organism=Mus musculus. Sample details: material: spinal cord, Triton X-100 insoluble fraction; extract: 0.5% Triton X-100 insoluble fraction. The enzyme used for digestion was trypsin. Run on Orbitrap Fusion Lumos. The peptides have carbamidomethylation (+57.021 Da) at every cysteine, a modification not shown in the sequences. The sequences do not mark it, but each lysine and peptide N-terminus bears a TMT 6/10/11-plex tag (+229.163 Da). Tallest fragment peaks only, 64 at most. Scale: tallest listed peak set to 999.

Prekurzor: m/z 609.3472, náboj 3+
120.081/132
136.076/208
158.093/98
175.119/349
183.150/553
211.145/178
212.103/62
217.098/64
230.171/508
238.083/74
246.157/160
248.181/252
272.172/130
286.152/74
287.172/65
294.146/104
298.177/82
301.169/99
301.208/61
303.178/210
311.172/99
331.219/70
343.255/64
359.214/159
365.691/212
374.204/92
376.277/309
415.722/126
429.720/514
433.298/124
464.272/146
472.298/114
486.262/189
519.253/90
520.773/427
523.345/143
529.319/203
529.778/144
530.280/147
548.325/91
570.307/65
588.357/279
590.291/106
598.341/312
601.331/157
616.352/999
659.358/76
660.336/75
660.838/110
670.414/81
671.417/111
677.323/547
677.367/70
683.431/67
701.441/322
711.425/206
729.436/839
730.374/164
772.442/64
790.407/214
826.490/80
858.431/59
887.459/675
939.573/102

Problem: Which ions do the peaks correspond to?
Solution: [(175.119, "y(1)"), (303.178, "y(2)"), (519.253, "y(4)"), (590.291, "y(5)"), (677.323, "y(6)"), (790.407, "y(7)"), (887.459, "y(8)"), (359.214, "b(1)"), (472.298, "b(2)"), (529.319, "b(3)"), (616.352, "b(4)"), (729.436, "b(5)"), (826.490, "b(6)"), (939.573, "b(7)"), (158.093, "y(1)-NH3"), (286.152, "y(2)-NH3"), (598.341, "b(4)-H2O"), (711.425, "b(5)-H2O"), (331.219, "a(1)"), (588.357, "a(4)"), (701.441, "a(5)"), (183.150, "internal LP-CO"), (211.145, "internal LP"), (298.177, "internal SLP"), (230.171, "cleaved tag")]

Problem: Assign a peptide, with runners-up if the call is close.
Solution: {"ELGSLPLPLSASEQR": 0.99}

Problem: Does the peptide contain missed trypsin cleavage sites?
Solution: No site was missed.

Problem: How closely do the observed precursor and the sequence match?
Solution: m/z (calc) = 609.3455; error = +2.7 ppm.

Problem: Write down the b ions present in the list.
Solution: b1, b2, b3, b4, b5, b6 and b7.

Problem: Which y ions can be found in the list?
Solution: y1, y2, y4, y5, y6, y7 and y8.